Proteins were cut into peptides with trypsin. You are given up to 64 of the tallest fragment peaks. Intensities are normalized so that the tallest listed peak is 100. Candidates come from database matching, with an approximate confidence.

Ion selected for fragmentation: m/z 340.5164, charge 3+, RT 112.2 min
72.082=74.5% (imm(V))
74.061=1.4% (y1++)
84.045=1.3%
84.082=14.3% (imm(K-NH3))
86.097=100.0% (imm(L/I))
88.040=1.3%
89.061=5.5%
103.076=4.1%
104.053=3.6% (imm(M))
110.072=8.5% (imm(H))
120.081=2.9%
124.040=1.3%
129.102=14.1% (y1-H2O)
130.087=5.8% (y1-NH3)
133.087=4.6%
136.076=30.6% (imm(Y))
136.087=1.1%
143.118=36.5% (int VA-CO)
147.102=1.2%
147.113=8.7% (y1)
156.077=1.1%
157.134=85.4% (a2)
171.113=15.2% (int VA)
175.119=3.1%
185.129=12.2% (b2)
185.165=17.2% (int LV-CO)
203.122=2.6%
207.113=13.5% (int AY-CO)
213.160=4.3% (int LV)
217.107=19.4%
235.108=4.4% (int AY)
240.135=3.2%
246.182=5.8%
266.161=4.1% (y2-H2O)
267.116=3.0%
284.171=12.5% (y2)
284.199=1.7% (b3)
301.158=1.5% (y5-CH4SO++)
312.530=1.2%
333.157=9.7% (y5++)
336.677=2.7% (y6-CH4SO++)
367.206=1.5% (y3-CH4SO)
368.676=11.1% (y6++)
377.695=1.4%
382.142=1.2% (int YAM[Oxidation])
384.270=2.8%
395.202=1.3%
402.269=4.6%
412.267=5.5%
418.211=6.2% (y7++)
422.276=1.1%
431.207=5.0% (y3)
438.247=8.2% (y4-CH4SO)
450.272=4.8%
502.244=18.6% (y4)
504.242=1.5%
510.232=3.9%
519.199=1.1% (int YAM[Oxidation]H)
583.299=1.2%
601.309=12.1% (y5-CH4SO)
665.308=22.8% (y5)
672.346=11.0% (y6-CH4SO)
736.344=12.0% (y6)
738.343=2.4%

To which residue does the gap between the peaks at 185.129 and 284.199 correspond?
The gap is 99.070, which matches valine (V), residue mass 99.068.

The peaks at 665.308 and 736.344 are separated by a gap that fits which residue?
The two peaks differ by 71.036; this matches alanine (A), residue mass 71.037.

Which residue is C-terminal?
K, lysine.

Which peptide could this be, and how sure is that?
ALVAYAM[Oxidation]HK (confidence 99%)

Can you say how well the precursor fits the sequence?
With a calculated m/z of 340.5163, the error comes to +0.4 ppm.

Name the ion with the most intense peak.
m/z: 86.097 | Ion: imm(L/I) | Description: the immonium ion of leucine or isoleucine

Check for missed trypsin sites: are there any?
The peptide contains none.

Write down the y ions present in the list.
y1, y2, y3, y4, y5, y6 and y7.